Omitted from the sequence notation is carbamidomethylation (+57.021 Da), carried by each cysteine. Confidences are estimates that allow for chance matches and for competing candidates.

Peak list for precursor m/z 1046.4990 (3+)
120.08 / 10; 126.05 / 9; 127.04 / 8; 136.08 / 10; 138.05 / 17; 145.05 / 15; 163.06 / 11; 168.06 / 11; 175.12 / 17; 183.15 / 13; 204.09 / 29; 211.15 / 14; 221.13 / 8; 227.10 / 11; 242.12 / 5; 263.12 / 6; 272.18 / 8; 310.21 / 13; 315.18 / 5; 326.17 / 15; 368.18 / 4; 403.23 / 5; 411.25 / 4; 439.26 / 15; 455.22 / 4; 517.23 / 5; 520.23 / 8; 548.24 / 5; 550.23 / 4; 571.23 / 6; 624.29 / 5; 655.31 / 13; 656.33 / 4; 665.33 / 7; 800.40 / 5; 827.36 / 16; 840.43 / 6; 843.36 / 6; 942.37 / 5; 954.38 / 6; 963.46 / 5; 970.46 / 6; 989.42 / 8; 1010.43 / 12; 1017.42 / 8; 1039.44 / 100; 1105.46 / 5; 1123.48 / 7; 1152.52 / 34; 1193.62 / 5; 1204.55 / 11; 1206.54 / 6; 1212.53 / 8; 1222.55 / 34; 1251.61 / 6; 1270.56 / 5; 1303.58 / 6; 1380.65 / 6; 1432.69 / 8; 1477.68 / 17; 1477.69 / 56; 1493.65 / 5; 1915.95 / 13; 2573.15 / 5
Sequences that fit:
1. YASTCQQNGIVPIVEPEVLPDGDHDLDR (prob. 0.90)
Modifications: only the fixed ones | Formula: C134H209N37O48S | Calculated monoisotopic mass: 3136.4771 Da | Mass error: -0.6 ppm | Observed mass: 3136.475 Da | Order not fixed by the main ion series: Y1-I10, P12-I13, V14-E15, P20-D21, G22-D23, H24-D25, L26-D27
Peak identities:
120.08 / 10 = ?; 126.05 / 9 = ?; 127.04 / 8 = ?; 136.08 / 10 = immonium Y; 138.05 / 17 = ?; 145.05 / 15 = ?; 163.06 / 11 = ?; 168.06 / 11 = ?; 175.12 / 17 = y1; 183.15 / 13 = internal PI-CO; 204.09 / 29 = ?; 211.15 / 14 = internal PI; 221.13 / 8 = ?; 227.10 / 11 = internal EP; 242.12 / 5 = ?; 263.12 / 6 = ?; 272.18 / 8 = ?; 310.21 / 13 = internal IVP; 315.18 / 5 = ?; 326.17 / 15 = internal VEP; 368.18 / 4 = ?; 403.23 / 5 = y3; 411.25 / 4 = ?; 439.26 / 15 = ?; 455.22 / 4 = ?; 517.23 / 5 = ?; 520.23 / 8 = y9(2+); 548.24 / 5 = ?; 550.23 / 4 = ?; 571.23 / 6 = ?; 624.29 / 5 = ?; 655.31 / 13 = y5; 656.33 / 4 = ?; 665.33 / 7 = ?; 800.40 / 5 = ?; 827.36 / 16 = y7; 840.43 / 6 = ?; 843.36 / 6 = ?; 942.37 / 5 = ?; 954.38 / 6 = ?; 963.46 / 5 = ?; 970.46 / 6 = ?; 989.42 / 8 = ?; 1010.43 / 12 = ?; 1017.42 / 8 = ?; 1039.44 / 100 = y9; 1105.46 / 5 = b10-H2O; 1123.48 / 7 = b10; 1152.52 / 34 = y10; 1193.62 / 5 = ?; 1204.55 / 11 = b11-H2O; 1206.54 / 6 = ?; 1212.53 / 8 = ?; 1222.55 / 34 = b11; 1251.61 / 6 = y11; 1270.56 / 5 = ?; 1303.58 / 6 = ?; 1380.65 / 6 = y12; 1432.69 / 8 = b13; 1477.68 / 17 = ?; 1477.69 / 56 = y13; 1493.65 / 5 = ?; 1915.95 / 13 = y17; 2573.15 / 5 = ?

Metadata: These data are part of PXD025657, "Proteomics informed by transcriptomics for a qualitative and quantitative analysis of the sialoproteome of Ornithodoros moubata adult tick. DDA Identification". Taxon: Ornithodoros moubata. The proteins were cleaved with trypsin. Data were collected on TripleTOF 6600.